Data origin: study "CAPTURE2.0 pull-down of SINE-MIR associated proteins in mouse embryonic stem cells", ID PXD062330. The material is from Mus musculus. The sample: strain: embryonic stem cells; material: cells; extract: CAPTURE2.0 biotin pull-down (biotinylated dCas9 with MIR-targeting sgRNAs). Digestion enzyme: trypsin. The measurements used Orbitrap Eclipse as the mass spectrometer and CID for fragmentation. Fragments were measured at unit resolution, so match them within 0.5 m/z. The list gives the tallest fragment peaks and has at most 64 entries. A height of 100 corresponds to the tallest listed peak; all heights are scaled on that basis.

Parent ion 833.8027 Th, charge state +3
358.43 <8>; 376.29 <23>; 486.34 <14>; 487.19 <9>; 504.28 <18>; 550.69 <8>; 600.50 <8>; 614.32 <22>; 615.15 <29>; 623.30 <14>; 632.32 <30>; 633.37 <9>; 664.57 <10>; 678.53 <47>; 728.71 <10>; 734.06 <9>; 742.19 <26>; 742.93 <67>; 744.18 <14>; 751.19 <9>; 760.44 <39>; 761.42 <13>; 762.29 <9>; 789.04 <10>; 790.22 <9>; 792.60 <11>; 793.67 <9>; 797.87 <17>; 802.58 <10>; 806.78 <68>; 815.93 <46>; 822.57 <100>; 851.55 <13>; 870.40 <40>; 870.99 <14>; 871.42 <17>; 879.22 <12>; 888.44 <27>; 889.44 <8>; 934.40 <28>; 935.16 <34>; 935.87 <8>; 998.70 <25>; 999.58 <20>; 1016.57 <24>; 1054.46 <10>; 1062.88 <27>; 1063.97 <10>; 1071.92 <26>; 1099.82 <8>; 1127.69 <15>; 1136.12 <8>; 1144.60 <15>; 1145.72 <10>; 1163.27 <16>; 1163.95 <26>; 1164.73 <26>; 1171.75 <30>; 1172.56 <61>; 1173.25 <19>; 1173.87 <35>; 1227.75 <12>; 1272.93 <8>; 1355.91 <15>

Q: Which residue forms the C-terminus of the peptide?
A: K = lysine.

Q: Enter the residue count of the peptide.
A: 14 residues long.

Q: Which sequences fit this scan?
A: (tmt)-QK(tmt)QQQQQQQQQQQK(tmt) (confident, 99%)

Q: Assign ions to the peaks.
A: 376.29 = y1+, 504.28 = y2+, 632.32 = y3+, 760.44 = y4+, 888.44 = y5+, 1016.57 = y6+, 1144.60 = y7+, 1071.92 = y13++, 1227.75 = b6+, 1355.91 = b7+, 678.53 = b7++, 806.78 = b9++, 934.40 = b11++, 998.70 = b12++, 486.34 = y2-H2O+ or b4++, 614.32 = b6++ or y3-H2O+, 870.40 = b10++ or y5-H2O+, 633.37 = y3+ isotope, 761.42 = y4+ isotope, 889.44 = y5+ isotope, 1145.72 = y7+ isotope

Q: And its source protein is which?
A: RRM domain-containing protein (Alyreffm10, B9EJS2), residues 221 to 234.

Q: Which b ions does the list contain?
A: b6, b7, b9, b11 and b12.

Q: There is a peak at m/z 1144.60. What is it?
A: At m/z 1144.60 the ion is y7+, which denotes the last 7 residues (QQQQQQK), charge 1+.